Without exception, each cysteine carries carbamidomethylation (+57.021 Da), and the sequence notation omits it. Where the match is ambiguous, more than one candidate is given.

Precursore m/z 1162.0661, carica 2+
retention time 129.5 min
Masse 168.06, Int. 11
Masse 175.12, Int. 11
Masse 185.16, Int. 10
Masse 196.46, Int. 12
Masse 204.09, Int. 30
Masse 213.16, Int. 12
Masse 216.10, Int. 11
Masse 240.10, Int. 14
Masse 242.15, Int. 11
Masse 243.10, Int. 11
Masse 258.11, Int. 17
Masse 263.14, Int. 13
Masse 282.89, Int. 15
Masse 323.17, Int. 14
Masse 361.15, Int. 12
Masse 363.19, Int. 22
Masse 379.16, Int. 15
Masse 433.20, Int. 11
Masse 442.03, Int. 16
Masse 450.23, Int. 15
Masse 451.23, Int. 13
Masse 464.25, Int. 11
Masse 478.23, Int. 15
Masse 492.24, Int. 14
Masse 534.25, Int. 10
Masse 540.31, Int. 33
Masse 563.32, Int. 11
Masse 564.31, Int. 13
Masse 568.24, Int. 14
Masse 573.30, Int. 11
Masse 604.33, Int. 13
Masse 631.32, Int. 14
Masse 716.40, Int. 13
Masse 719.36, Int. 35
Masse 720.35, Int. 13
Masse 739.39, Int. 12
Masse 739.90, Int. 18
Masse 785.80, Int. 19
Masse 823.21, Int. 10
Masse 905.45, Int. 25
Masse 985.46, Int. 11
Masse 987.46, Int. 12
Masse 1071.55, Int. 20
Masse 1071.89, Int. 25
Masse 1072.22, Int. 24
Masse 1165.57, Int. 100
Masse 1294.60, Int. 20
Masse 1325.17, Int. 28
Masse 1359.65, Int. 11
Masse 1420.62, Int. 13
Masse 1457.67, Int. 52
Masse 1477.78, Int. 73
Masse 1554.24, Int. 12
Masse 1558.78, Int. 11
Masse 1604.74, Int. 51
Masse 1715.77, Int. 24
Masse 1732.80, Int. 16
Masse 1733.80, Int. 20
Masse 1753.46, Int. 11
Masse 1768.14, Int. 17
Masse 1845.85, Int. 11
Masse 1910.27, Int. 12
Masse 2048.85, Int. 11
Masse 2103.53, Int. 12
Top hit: VYGSAIQFYEPYSVDQLSEK [0.90]
Modifications: none; Error: +5.2 ppm; Intensity explained: 39%; Cleavages seen: 11 of 19; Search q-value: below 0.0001; From protein: DENN domain containing 4C (DENND4C, A0A671YX40); Location: 265-284; Residues whose order the peaks leave open: V1-Y2, G3-A5, P11-Y12, S13-V14, Q16-L17, S18-K20
What each peak is: {"216.10": "int GSA", "263.14": "b2", "363.19": "y3", "379.16": "int YGSA", "450.23": "a5", "478.23": "b5", "568.24": "int QFYE", "573.30": "b6-H2O", "604.33": "y5", "719.36": "b7", "905.45": "y8", "1165.57": "y10", "1294.60": "y11", "1457.67": "y12", "1604.74": "b14", "1715.77": "y14-NH3", "1732.80": "y14", "1733.80": "y14 13C"}

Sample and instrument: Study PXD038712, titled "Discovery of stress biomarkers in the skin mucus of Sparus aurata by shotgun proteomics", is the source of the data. Sample species: Sparus aurata. Enzyme: trypsin. Recorded on Q Exactive.